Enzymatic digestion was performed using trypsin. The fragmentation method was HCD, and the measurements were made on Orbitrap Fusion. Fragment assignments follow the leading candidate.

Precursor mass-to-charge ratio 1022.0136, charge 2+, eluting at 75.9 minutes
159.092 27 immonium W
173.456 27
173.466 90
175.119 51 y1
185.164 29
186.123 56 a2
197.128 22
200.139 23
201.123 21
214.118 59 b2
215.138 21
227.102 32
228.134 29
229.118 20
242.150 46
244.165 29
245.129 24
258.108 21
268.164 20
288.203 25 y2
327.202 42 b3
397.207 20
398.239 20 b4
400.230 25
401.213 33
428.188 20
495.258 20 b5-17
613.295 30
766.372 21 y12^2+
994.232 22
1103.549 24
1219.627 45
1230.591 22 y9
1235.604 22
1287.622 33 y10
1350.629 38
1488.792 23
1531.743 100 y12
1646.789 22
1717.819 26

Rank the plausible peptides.
NVLANPFGQEQAWNWIR, very high

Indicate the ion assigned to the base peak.
The ion at m/z 1531.743 is y12, corresponding to the last 12 residues (PFGQEQAWNWIR), charge 1+.